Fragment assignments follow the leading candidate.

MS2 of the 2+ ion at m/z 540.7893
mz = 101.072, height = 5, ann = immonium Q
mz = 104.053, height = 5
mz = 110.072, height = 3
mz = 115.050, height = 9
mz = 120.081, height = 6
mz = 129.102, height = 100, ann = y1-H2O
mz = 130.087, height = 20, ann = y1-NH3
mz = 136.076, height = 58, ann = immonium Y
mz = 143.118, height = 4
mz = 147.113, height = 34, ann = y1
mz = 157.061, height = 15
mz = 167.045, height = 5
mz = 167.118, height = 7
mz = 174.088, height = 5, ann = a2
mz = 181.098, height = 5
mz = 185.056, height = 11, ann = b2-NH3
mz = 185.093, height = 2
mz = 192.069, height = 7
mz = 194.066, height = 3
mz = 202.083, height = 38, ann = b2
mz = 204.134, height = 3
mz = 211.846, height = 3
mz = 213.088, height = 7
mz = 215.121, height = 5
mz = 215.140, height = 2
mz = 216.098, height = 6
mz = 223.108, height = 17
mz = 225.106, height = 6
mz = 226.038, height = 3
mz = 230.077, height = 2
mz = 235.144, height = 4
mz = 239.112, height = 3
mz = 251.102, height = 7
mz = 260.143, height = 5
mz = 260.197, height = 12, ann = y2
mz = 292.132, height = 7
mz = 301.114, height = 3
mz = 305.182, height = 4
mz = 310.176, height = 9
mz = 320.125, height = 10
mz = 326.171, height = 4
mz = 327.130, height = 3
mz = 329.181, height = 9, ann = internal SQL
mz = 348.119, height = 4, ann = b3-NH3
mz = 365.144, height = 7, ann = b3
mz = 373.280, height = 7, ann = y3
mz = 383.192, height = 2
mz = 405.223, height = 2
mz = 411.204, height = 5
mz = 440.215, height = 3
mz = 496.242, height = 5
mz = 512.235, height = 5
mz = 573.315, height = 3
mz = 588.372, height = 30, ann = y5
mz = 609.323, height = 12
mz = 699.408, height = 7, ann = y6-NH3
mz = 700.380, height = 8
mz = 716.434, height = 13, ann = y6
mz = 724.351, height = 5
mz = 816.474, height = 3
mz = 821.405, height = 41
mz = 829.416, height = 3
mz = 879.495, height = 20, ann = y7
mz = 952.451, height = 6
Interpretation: SNYQSQLLK
Confidence in the match: 99%
Modifications: none; Molecular formula: C47H77N13O16; Error: +2.7 ppm; Explained intensity: 57%; Protein: HTH-type transcriptional regulator CysL (cysL, P39647); Taxon: Bacillus subtilis; Observed mass: 1079.564 Da; Stretches of unproven order: S1-N2, S5-Q6

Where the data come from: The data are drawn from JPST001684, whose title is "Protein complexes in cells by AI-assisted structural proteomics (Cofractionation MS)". The sample analysed here came from Bacillus subtilis subsp. subtilis str. 168. Sample conditions: strain: 168. The protease used was trypsin. The instrument was Q Exactive.